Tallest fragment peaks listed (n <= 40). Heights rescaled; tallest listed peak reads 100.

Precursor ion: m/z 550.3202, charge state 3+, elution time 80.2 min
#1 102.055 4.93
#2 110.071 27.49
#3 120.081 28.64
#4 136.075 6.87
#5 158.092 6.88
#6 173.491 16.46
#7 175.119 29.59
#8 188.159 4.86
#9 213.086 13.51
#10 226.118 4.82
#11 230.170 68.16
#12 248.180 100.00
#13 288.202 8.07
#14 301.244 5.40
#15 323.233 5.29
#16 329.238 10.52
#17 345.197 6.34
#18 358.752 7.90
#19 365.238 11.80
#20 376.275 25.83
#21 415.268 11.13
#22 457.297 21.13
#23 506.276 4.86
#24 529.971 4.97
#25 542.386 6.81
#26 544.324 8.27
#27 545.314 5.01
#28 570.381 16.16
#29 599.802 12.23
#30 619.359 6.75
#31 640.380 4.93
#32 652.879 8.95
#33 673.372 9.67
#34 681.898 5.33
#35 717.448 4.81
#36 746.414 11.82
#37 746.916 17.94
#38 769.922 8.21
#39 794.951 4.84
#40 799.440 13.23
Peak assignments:
y1 +R 175.12
y3^2 +LK[+229.1629] 323.23
y4^2 +A 358.75
y9^2 652.88
b1 +[+229.1629]-D 345.20
b3 +LS 545.31
b4 +Q 673.37
y1-17 158.09
imm E 102.06
intact tag 230.17
Candidate peptides:
  [+229.1629]-DLSQMEALK[+229.1629]R | high, 99%
Modified residues: a TMT 6/10/11-plex tag on the N-terminus and a TMT 6/10/11-plex tag on K9
Theoretical neutral mass: 1647.9384 Da
Error: +0.2 ppm
Bond coverage: 6 of 9
Neutral mass: 1647.939 Da
Residues the ladder does not order: L2-S3, M5-E6, L8-K9

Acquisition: Material from Sus scrofa domesticus was analysed. The sample: strain: Large White; material: myocardial tissue. Digest: trypsin. How were the spectra acquired? On Orbitrap Fusion, using HCD.